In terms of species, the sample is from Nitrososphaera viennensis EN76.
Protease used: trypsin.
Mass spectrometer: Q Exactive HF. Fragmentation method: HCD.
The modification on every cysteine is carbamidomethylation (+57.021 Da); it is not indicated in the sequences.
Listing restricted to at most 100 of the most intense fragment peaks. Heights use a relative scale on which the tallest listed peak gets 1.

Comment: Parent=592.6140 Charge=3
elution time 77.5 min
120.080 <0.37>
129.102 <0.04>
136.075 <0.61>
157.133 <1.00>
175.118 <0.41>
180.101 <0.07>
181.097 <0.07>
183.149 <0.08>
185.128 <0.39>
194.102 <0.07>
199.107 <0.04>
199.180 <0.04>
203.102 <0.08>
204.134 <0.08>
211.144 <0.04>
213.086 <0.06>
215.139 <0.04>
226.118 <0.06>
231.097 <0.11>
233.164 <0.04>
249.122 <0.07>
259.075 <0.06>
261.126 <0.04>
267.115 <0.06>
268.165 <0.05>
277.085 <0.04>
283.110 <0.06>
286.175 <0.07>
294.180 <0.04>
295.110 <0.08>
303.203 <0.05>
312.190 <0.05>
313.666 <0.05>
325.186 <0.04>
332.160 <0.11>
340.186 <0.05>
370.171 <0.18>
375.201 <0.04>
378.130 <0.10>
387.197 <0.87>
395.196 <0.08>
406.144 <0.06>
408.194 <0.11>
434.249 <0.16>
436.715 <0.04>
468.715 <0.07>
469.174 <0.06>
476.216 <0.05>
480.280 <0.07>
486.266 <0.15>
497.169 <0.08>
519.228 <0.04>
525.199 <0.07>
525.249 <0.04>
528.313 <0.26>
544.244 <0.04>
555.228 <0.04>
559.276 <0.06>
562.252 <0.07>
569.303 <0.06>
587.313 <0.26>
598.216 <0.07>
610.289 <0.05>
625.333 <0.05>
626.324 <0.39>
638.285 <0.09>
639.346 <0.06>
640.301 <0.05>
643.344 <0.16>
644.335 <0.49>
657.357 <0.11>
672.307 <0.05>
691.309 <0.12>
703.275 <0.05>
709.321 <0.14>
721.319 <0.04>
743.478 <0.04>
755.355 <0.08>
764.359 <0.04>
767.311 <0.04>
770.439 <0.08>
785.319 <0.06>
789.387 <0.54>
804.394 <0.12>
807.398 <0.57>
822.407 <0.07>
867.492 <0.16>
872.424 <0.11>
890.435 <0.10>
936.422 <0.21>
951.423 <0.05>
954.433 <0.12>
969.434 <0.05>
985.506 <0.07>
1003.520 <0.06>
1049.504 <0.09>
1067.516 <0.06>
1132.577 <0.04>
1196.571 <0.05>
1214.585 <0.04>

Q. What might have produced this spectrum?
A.
1. ALTEM[Oxidation]FLM[Oxidation]YGTVPDR (prob. 0.99)

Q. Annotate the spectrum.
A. imm(F) at 120.080 | imm(Y) at 136.075 | a2 at 157.133 | y1 at 175.118 | b2 at 185.128 | y3++ at 194.102 | int. TE-CO at 203.102 | int. PD at 213.086 | int. LT at 215.139 | int. TE at 231.097 | int. EM[Oxidation]-H2O at 259.075 | int. LM[Oxidation] at 261.126 | int. M[Oxidation]F-CO at 267.115 | b3-H2O at 268.165 | int. EM[Oxidation] at 277.085 | b3 at 286.175 | int. M[Oxidation]F at 295.110 | y6-H2O++ at 313.666 | y3-NH3 at 370.171 | int. TEM[Oxidation] at 378.130 | y3 at 387.197 | y7-H2O++ at 395.196 | int. M[Oxidation]FL at 408.194 | y8-H2O++ at 468.715 | int. M[Oxidation]YGT at 469.174 | y4 at 486.266 | int. TEM[Oxidation]F at 525.199 | b5-H2O at 544.244 | int. M[Oxidation]FLM[Oxidation] at 555.228 | b5 at 562.252 | y5-H2O at 569.303 | y5 at 587.313 | y6-H2O at 626.324 | y6 at 644.335 | y11-H2O++ at 672.307 | b6-H2O at 691.309 | b6 at 709.321 | y7-H2O at 789.387 | b7-H2O at 804.394 | y7 at 807.398 | b7 at 822.407 | y8-CH4SO at 890.435 | y8-H2O at 936.422 | b8-H2O at 951.423 | y8 at 954.433 | b8 at 969.434 | y9-CH4SO at 1003.520 | y9-H2O at 1049.504 | y9 at 1067.516 | y10-H2O at 1196.571 | y10 at 1214.585

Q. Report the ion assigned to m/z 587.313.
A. The annotation at m/z 587.313 is y5, which stands for the last 5 residues (TVPDR), charge 1+.